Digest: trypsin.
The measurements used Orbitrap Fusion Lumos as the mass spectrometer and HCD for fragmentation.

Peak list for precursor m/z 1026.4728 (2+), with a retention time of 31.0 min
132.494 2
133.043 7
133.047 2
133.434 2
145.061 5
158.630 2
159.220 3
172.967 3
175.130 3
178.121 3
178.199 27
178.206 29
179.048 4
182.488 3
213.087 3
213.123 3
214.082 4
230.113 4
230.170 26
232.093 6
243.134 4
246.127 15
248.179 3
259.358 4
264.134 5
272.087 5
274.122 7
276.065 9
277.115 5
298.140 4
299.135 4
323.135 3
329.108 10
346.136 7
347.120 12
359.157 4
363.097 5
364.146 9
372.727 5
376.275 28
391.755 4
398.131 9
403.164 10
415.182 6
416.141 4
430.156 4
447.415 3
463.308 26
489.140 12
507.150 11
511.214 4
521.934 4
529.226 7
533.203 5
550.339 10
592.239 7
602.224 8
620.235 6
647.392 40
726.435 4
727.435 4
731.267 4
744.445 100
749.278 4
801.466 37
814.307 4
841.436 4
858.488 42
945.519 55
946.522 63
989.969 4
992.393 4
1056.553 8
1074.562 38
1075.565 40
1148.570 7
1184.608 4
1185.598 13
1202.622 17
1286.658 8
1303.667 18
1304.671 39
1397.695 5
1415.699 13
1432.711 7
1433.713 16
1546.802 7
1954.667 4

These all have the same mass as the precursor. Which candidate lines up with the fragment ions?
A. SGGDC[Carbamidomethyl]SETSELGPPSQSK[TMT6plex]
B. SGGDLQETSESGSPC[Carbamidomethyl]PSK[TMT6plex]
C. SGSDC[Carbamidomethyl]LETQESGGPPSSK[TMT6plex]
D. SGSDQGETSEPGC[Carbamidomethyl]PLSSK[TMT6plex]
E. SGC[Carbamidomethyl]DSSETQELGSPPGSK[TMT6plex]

The peptide is SGSDC[Carbamidomethyl]LETQESGGPPSSK[TMT6plex] (C). b and y ions matched to peaks: 3 for A, 3 for B, 18 for C, 7 for D and 6 for E.

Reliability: 0.99
Matched peaks: y1+ +K[TMT6plex] (376.275), y2+ +S (463.308), y3+ +S (550.339), y4+ +P (647.392), y5+ +P (744.445), y6+ +G (801.466), y7+ +G (858.488), y8+ +S (945.519), y9+ +E (1074.562), y10+ +Q (1202.622), y11+ +T (1303.667), y12+ +E (1432.711), b2+ +SG (145.061), b3+ +S (232.093), b4+ +D (347.120), b5+ +C[Carbamidomethyl] (507.150), b6+ +L (620.235), b7+ +E (749.278), y5-H2O+ (726.435), y9-H2O+ (1056.553), y10-H2O+ (1184.608), y10-NH3+ (1185.598), b3-H2O+ (214.082), b4-H2O+ (329.108), b5-H2O+ (489.140), b6-H2O+ (602.224), b7-H2O+ (731.267), a6+ (592.239), internal TQ (230.113), internal LE (243.134), internal C[Carbamidomethyl]L-CO (246.127), internal C[Carbamidomethyl]L (274.122), internal DC[Carbamidomethyl] (276.065), internal SGGP (299.135), internal ETQ (359.157), internal SDC[Carbamidomethyl] (363.097), internal C[Carbamidomethyl]LE (403.164), C(cam) immonium (133.043), cleaved tag (230.170), y8+ M+1 (946.522), y9+ M+1 (1075.565)